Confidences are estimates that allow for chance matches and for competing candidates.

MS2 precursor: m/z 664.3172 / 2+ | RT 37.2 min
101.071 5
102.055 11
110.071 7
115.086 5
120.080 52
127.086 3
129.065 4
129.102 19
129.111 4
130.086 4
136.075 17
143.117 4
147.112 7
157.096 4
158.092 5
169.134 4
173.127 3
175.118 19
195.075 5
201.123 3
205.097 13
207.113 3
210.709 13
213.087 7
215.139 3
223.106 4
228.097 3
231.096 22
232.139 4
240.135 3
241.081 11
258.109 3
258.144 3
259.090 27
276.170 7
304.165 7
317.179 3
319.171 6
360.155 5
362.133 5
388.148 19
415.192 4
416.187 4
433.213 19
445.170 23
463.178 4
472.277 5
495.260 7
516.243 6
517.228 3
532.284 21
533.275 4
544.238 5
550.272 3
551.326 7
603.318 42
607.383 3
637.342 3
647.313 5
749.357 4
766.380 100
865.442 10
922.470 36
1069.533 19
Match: EEFGVYAVNSGR
Assignment confidence: confident
Modified residues: none
Calculated monoisotopic mass: 1326.6204 Da
Error: -0.4 ppm
Explained intensity: 76%
Backbone bonds with an ion: 10 of 11
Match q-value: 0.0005
Neutral mass: 1326.620 Da
Residues the ladder does not order: none
Fragment ions: {"102.06": "a1", "120.08": "immonium F", "129.10": "int. GV-CO", "129.11": "immonium R", "136.08": "immonium Y", "157.10": "int. GV", "158.09": "y1-NH3", "175.12": "y1", "205.10": "int. FG", "231.10": "a2", "232.14": "y2", "241.08": "b2-H2O", "259.09": "b2", "304.17": "int. FGV", "319.17": "y3", "388.15": "b3-H2O", "416.19": "y4-NH3", "433.21": "y4", "445.17": "b4-H2O", "463.18": "b4", "532.28": "y5", "544.24": "b5-H2O", "603.32": "y6", "749.36": "y7-NH3", "766.38": "y7", "865.44": "y8", "922.47": "y9", "1069.53": "y10"}

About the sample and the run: Protease used: trypsin. Acquired on Q Exactive HF-X.